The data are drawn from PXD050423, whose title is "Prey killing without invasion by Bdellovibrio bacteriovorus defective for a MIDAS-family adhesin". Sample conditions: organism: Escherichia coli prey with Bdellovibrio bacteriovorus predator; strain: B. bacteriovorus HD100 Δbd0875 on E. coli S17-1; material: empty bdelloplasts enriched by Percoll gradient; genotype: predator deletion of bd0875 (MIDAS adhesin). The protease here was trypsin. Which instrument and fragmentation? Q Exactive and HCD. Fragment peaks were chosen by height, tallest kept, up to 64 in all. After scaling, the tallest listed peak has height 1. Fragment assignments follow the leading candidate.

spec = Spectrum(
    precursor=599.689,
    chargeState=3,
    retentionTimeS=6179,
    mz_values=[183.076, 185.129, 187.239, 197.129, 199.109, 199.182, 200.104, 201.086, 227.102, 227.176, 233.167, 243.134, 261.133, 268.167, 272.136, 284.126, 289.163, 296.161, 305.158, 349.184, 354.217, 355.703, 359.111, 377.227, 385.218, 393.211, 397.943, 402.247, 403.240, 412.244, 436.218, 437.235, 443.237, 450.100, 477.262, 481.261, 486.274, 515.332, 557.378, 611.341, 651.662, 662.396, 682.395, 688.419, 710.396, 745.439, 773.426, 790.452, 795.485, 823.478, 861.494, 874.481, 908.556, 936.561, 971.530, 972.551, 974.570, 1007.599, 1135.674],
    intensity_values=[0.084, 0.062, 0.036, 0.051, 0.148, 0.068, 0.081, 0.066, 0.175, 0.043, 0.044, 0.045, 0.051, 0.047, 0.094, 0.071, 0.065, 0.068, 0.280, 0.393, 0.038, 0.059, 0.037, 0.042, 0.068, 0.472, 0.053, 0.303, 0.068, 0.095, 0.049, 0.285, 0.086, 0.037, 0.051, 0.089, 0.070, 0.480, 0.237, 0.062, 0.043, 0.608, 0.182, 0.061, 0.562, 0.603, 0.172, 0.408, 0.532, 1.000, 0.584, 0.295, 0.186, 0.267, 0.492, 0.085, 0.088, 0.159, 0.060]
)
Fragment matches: 289.163 -> y_2; 402.247 -> y_3; 515.332 -> y_4; 662.396 -> y_5; 790.452 -> y_6; 861.494 -> y_7; 974.570 -> y_8; 443.237 -> b_5; 710.396 -> b_8; 355.703 -> b_8 2+; 823.478 -> b_9; 412.244 -> b_9 2+; 936.561 -> b_10; 1007.599 -> b_11; 1135.674 -> b_12; 272.136 -> y_2-NH3; 385.218 -> y_3-NH3; 773.426 -> y_6-NH3; 403.240 -> b_9-H2O 2+; 795.485 -> a_9; 185.129 -> internal-AL; 197.129 -> internal-PV; 199.182 -> internal-LL-CO; 200.104 -> internal-AQ; 227.176 -> internal-LL; 268.167 -> internal-PVA
Rank 1: GATGRPVALLAQFLLNR - 0.99
Molecular formula: C81H137N25O21
Monoisotopic mass: 1796.0421 Da
Matched intensity: 55%
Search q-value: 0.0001
Neutral mass: 1796.045 Da